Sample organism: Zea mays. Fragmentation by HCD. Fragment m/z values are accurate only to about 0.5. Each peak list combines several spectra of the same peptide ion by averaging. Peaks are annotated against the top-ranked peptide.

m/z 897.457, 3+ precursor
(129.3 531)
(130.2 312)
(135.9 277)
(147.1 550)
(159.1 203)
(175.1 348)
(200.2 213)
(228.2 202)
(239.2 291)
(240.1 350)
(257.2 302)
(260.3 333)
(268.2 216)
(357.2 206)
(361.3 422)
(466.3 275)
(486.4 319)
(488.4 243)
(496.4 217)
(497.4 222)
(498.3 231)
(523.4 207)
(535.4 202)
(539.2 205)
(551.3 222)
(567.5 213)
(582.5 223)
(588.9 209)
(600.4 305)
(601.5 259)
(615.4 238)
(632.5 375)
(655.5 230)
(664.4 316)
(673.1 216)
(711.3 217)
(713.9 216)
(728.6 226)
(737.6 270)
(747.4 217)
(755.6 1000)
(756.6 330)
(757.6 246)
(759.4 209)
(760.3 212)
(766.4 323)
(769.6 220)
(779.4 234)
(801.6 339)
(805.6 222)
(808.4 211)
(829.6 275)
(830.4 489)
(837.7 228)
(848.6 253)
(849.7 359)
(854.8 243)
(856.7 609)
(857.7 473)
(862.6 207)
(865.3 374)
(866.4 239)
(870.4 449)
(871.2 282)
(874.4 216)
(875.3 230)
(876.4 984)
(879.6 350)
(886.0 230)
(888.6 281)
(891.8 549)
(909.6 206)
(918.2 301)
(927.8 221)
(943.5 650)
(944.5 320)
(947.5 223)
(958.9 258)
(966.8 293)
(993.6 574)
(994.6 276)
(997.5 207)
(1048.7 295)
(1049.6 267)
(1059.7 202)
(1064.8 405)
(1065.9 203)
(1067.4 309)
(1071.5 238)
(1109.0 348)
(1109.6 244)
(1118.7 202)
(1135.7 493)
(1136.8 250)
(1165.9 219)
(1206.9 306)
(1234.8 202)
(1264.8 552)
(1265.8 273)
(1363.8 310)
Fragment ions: [(147.1, "y1 +K"), (260.3, "y2 +L"), (361.3, "y3 +T"), (755.6, "y7"), (856.7, "y8 +T"), (993.6, "y9 +H"), (1064.8, "y10 +A"), (1264.8, "y12 +EA"), (1363.8, "y13 +V"), (874.4, "y16++ +QQQ"), (966.8, "y18++ +AI"), (1067.4, "y20++ +SN"), (759.4, "b7"), (830.4, "b8 +A"), (943.5, "b9 +I"), (1071.5, "b10 +Q"), (600.4, "b11++ +Q"), (664.4, "b12++ +Q"), (713.9, "b13++ +V"), (849.7, "b16++ +EAA"), (918.2, "b17++ +H"), (1109.0, "b21++"), (1165.9, "b22++ +L"), (129.3, "y1-H2O"), (655.5, "b12-H2O++"), (769.6, "b14-H2O++"), (737.6, "y7-H2O or y14-H2O++"), (1135.7, "y11 or y21++"), (891.8, "precursor-H2O+++"), (756.6, "y7 isotope"), (944.5, "b9 isotope"), (994.6, "y9 isotope"), (1065.9, "y10 isotope"), (1265.8, "y12 isotope")]
Best hit: GM[Oxidation]SEHSNAIQQQVEAAHTPLALTLK
Estimated probability: 0.99
Other candidates: nothing close
Share of listed intensity explained: 42%
Residues whose order the peaks leave open: G1-H5, S6-N7, E14-A15, P19-A21